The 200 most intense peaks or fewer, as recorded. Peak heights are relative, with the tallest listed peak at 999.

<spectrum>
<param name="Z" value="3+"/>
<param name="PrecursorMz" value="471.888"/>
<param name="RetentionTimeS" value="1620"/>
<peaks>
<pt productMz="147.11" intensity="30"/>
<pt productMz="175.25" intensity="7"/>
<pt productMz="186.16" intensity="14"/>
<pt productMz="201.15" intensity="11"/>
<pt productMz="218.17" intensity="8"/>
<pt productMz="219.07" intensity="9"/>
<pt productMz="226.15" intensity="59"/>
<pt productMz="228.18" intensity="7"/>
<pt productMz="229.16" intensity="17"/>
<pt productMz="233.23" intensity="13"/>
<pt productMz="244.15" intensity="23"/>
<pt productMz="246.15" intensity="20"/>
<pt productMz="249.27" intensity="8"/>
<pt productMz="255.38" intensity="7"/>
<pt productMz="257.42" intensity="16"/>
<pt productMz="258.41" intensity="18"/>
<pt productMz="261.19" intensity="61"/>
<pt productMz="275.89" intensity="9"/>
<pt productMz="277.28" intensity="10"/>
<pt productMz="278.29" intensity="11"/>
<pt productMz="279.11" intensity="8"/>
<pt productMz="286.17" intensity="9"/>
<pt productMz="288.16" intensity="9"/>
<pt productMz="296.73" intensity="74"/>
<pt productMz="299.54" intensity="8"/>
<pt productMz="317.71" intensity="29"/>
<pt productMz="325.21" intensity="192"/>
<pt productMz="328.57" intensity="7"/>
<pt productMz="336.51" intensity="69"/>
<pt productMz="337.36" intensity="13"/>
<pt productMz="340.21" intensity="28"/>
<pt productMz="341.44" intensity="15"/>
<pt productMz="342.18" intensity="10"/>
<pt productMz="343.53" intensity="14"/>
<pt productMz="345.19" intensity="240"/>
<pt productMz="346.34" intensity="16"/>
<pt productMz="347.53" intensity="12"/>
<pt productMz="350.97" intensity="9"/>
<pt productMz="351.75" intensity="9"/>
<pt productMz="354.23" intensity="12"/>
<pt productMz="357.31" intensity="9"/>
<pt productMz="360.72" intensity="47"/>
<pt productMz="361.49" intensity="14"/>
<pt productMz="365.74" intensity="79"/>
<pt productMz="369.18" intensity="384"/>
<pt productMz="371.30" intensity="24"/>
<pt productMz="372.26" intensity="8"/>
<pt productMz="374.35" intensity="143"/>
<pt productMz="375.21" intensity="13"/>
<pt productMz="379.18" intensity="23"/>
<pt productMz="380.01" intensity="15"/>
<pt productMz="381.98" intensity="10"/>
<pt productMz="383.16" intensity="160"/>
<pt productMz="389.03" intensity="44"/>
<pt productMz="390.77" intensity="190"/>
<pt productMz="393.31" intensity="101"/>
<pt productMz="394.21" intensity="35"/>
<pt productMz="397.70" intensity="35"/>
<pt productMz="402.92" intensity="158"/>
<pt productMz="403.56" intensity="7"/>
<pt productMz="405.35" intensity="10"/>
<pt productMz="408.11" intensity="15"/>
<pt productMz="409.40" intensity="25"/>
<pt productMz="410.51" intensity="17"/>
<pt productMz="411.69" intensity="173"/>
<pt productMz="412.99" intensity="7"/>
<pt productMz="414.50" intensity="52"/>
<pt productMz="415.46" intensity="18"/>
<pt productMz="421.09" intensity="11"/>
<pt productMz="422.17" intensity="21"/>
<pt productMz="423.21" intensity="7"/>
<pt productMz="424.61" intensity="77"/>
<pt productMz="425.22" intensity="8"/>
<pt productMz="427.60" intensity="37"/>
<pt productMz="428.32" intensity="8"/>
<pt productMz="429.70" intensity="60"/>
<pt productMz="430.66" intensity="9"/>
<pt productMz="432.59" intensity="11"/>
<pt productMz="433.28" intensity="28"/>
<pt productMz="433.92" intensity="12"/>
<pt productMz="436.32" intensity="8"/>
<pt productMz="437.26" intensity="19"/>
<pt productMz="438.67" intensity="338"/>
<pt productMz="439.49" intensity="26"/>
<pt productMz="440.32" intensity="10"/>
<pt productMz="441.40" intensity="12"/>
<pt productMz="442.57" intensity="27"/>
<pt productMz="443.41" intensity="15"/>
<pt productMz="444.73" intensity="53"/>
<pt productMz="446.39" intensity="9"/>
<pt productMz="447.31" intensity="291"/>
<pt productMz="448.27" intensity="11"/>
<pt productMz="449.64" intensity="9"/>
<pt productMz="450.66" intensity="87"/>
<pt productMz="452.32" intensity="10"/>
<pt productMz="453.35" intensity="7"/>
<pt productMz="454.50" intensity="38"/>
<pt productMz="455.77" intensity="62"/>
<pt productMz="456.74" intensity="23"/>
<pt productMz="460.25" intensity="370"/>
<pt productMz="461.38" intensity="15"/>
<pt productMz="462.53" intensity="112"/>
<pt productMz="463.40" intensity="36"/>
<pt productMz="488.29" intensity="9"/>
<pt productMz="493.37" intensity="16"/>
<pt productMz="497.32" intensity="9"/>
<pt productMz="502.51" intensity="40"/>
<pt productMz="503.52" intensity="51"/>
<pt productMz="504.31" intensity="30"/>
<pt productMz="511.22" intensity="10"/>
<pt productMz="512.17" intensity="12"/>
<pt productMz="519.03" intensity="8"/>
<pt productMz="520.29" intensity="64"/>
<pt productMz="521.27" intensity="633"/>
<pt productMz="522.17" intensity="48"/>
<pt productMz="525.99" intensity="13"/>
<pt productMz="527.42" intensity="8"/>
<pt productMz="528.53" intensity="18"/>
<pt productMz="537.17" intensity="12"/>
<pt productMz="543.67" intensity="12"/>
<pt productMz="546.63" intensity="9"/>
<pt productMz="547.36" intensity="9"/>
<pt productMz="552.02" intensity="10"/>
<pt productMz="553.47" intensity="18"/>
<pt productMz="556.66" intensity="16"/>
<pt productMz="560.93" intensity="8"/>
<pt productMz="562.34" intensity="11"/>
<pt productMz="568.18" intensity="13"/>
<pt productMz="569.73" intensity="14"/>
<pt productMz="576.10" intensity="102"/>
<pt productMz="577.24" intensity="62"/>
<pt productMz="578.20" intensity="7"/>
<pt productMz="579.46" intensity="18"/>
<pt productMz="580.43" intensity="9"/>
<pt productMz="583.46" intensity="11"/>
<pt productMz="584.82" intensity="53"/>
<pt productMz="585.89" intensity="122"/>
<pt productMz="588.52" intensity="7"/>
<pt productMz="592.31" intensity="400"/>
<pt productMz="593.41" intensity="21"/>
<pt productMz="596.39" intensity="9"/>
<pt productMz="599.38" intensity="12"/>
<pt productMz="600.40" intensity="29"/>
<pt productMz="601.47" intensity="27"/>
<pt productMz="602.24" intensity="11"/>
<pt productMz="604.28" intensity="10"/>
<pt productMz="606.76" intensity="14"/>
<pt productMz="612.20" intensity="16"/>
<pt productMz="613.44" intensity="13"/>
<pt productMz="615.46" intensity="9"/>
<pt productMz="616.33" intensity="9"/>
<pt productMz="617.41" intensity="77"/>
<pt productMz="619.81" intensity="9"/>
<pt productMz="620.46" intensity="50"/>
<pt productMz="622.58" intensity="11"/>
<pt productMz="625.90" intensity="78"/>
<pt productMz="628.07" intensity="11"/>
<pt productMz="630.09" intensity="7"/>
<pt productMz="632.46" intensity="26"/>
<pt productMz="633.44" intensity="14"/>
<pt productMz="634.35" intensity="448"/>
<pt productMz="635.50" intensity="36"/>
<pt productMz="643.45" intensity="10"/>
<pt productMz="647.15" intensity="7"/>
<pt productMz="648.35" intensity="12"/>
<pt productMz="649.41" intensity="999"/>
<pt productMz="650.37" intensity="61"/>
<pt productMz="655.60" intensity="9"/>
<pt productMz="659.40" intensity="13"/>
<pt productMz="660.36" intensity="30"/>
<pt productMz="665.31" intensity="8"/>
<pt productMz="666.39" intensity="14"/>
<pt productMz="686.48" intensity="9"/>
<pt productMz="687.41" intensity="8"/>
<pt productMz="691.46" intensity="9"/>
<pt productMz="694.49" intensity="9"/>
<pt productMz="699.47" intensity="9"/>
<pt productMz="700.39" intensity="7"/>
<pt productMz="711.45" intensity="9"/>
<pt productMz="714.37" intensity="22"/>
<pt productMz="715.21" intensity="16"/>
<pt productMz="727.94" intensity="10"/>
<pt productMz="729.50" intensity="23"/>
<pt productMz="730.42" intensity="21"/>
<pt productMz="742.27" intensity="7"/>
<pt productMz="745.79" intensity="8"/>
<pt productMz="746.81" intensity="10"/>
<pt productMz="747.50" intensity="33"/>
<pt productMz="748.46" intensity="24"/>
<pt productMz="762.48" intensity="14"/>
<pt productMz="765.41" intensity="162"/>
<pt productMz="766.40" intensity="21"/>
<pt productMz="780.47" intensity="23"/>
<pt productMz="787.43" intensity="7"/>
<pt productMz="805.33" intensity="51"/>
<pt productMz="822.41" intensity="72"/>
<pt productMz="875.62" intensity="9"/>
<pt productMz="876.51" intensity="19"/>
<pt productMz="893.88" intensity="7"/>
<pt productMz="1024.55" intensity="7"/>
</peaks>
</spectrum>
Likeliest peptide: DKFENMGAQM(+15.99)VK [very high, 99%]
Mods: oxidation on M10
Chemical formula: C59H96N16O20S2
Matched intensity: 50%
Backbone bonds with an ion: 9 of 11
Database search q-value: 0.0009
Stretches of unproven order: D1-K2, F3-E4
Matched peaks:
- 147.11: y(1)
- 246.15: y(2)
- 393.31: y(3)
- 521.27: y(4)
- 592.31: y(5)
- 649.41: y(6)
- 325.21: y(6)²⁺
- 780.47: y(7)
- 390.77: y(7)²⁺
- 585.89: y(10)²⁺
- 244.15: b(2)
- 520.29: b(4)
- 765.41: b(6)
- 383.16: b(6)²⁺
- 822.41: b(7)
- 411.69: b(7)²⁺
- 447.31: b(8)²⁺
- 584.82: b(10)²⁺
- 226.15: b(2)-H2O
- 374.35: b(6)-H2O²⁺
- 402.92: b(7)-H2O²⁺
- 634.35: b(5) or b(11)²⁺
- 394.21: y(3) isotope
- 522.17: y(4) isotope
- 593.41: y(5) isotope
- 650.37: y(6) isotope
- 766.40: b(6) isotope

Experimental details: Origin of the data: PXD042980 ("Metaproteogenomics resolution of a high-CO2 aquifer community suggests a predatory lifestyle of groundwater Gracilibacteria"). Sample conditions: organism: groundwater microbial community; material: filtered groundwater biomass; setting: high-CO2 cold-water geyser groundwater; extract: SDS protein extract, in-gel tryptic digest. Proteolysis was carried out with trypsin. The mass spectrometer used was LTQ Orbitrap Elite, with CID as the fragmentation method. Fragment m/z values are accurate only to about 0.5.